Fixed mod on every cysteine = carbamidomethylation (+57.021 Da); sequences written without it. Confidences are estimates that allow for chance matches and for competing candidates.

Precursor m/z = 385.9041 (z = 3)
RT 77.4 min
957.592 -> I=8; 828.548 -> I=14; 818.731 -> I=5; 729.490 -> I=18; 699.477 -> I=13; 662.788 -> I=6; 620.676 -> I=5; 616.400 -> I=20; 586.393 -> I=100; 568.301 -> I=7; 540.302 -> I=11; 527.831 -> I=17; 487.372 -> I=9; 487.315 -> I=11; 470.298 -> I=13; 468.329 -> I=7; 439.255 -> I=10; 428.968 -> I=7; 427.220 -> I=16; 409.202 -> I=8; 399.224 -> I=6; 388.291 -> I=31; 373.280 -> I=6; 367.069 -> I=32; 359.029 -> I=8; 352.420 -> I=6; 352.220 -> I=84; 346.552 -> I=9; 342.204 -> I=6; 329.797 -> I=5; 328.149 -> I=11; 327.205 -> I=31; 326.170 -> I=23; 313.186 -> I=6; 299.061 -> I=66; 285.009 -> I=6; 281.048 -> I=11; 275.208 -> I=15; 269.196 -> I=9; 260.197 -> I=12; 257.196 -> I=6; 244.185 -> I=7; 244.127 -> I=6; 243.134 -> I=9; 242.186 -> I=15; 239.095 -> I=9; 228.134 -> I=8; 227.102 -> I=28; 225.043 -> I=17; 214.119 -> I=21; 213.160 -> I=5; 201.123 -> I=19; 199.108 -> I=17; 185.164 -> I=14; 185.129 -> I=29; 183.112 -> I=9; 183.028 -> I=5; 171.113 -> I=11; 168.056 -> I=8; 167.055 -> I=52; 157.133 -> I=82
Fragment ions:
ion	m/z
y9^3	352.220
y3	388.291
PEV internal	326.170
y5	616.400
y6	729.490
y9^2	527.831
b2	199.108
b4	427.220
y2	275.208
y7	828.548
y8-H2O^2	470.298
b5	540.302
b3	328.149
a2	171.113
PEVL internal	439.255
y8	957.592
b4-H2O	409.202
y4^2	244.185
PEVLE internal	568.301
y2-H2O	257.196
EVL internal	342.204
a4	399.224
Call: TPEVLEVLKK
Chance of being right: 0.99
Mods: none
Elemental formula: C53H94N12O16
Theoretical neutral mass: 1154.6911 Da
Cleavages seen: 8 of 9
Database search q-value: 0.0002
Protein match: CN hydrolase domain-containing protein (aq_103, O66508)
Location: 55-64
Protein's organism: Aquifex aeolicus
Neutral mass: 1154.690 Da

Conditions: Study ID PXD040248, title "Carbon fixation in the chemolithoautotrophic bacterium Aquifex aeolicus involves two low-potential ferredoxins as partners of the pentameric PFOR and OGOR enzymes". Organism: Aquifex aeolicus. Experimental condition: strain: VF5; material: cells; medium: SME mineral medium with H2/CO2 and thiosulfate; time: late exponential phase; extract: soluble fraction. The peptides result from digestion with trypsin. Tandem mass spectra were obtained on Q Exactive by means of HCD fragmentation.